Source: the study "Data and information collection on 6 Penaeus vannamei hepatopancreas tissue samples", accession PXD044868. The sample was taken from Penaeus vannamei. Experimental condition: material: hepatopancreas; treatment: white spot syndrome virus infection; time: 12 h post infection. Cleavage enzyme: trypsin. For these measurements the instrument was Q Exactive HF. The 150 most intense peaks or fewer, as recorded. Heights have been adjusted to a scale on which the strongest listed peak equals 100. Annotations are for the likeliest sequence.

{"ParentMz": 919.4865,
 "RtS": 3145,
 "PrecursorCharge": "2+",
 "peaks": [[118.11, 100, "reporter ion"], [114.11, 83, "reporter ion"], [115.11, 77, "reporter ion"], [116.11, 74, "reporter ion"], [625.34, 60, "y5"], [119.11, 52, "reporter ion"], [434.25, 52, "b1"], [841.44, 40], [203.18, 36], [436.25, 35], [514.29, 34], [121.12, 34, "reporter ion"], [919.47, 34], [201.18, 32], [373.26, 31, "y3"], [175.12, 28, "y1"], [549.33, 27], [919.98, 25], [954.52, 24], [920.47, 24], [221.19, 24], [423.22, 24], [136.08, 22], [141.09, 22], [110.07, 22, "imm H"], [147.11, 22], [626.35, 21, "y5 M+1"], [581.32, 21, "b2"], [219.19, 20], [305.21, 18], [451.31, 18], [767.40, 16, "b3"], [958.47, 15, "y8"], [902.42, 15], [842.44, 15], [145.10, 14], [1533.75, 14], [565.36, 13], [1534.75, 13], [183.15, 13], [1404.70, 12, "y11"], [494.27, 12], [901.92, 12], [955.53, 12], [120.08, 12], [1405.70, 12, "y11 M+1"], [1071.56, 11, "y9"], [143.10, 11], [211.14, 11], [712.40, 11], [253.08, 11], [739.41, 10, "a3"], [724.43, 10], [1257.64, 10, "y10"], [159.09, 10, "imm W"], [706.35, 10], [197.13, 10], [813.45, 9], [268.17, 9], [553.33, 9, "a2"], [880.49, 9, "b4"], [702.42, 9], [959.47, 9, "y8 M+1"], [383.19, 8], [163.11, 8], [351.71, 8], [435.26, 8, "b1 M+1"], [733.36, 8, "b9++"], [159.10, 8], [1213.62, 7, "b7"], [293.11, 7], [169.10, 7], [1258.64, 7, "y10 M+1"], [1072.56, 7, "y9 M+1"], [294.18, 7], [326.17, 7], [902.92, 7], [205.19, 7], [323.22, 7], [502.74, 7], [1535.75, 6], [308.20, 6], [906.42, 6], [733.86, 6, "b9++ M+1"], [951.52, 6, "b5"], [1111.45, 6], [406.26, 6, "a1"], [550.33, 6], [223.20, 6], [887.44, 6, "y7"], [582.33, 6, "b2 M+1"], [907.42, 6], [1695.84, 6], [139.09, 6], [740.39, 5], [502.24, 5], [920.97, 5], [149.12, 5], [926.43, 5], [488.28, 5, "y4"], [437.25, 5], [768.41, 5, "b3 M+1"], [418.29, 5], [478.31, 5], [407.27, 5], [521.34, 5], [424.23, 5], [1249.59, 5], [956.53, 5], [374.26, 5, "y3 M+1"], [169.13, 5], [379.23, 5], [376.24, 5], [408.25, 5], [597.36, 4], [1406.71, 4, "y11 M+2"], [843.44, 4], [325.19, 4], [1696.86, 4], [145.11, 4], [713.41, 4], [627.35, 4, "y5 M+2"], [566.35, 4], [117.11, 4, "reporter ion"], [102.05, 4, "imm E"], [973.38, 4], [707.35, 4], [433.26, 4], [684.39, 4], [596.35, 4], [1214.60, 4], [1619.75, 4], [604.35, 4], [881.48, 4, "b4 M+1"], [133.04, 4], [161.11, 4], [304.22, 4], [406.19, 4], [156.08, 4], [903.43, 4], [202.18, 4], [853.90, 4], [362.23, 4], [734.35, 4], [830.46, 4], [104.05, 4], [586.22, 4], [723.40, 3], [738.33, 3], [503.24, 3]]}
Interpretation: [+304.2054]-EFWIAFDHDVVR - 99%
PTMs: an iTRAQ 8-plex tag on the N-terminus
Monoisotopic mass: 1836.9466 Da
Error: +6.5 ppm
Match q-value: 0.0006
Residues whose order the peaks leave open: F6-D7